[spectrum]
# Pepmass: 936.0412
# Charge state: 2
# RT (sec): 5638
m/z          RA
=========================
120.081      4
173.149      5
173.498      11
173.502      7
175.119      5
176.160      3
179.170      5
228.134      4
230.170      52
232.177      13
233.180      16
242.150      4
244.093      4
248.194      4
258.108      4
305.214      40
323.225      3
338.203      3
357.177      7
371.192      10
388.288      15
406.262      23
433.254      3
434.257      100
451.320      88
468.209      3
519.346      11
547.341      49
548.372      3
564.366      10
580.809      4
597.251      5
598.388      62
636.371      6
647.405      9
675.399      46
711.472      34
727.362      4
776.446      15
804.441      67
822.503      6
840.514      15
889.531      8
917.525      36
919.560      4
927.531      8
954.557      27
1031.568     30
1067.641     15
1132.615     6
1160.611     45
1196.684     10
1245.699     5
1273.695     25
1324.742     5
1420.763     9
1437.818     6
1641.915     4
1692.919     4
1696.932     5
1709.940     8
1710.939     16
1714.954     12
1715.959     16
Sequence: [+304.2071]-ELQELNELFK[+304.2071] (confidence 0.99)
Monoisotopic mass: 1870.0697 Da
Error: -1.0 ppm
Annotation: F immonium at 120.081; int LN at 228.134; int LQ at 242.150; int NE at 244.093; int QE at 258.108; cleaved tag at 305.214; int ELN at 357.177; int LQE at 371.192; a1 at 406.262; b1 at 434.257; y1 at 451.320; a2 at 519.346; b2 at 547.341; y2 at 598.388; a3 at 647.405; b3 at 675.399; y3 at 711.472; a4 at 776.446; b4 at 804.441; y4-18 at 822.503; y4 at 840.514; a5 at 889.531; b5 at 917.525; parent-17^2 at 927.531; y5 at 954.557; b6 at 1031.568; y6 at 1067.641; a7 at 1132.615; b7 at 1160.611; y7 at 1196.684; a8 at 1245.699; b8 at 1273.695; y8 at 1324.742; b9 at 1420.763; y9 at 1437.818

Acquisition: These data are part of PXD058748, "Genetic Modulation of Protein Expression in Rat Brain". Organism(s): Rattus norvegicus. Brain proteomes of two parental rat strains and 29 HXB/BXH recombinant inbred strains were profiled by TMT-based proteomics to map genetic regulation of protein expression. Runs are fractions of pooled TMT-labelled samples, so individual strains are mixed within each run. Proteolysis was carried out with trypsin. Spectra from Orbitrap Fusion, fragmentation method HCD.